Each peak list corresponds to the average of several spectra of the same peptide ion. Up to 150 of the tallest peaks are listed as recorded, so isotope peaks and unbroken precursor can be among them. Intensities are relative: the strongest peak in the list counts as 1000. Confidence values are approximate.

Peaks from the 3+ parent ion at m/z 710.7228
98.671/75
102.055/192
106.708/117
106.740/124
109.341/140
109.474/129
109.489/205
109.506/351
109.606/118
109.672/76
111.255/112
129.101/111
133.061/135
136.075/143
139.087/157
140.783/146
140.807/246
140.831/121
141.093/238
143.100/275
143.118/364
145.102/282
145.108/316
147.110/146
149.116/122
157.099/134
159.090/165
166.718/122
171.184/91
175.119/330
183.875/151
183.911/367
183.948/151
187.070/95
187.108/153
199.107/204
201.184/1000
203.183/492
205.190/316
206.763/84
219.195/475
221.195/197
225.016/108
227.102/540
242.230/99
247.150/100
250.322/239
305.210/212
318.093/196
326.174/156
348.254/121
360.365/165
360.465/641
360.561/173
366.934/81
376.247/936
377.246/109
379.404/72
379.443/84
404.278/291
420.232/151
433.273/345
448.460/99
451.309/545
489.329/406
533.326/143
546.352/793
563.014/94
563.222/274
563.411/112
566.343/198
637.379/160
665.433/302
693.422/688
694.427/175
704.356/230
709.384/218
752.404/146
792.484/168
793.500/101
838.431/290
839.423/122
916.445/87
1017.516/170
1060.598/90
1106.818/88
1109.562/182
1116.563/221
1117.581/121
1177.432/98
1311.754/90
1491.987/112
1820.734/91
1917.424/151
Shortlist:
1. [iTRAQ8plex]-AIGFVSDDVGLDADK[iTRAQ8plex] (confident)
Modified residues: an iTRAQ 8-plex tag on the N-terminus and an iTRAQ 8-plex tag on K15 | Formula: C80[13C]14H152N22[15N]2O31 | Monoisotopic mass: 2129.1466 Da | Protein: S-adenosylmethionine synthase 1 (SAM1, P23686) | Location: 75-89 | Stretches of unproven order: S6-D8, V9-L11
Labelled peaks: 305.210 = intact tag | 318.093 = internal-SDD | 348.254 = a1+ | 376.247 = b1+ | 377.246 = b1+ 13C | 451.309 = y1+ | 489.329 = b2+ | 546.352 = b3+ | 566.343 = y2+ | 637.379 = y3+ | 665.433 = a4+ | 693.422 = b4+ | 694.427 = b4+ 13C | 752.404 = y4+ | 792.484 = b5+ | 793.500 = b5+ 13C | 1109.562 = b8+

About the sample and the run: Sample from Arabidopsis thaliana. Method used for fragmentation: HCD.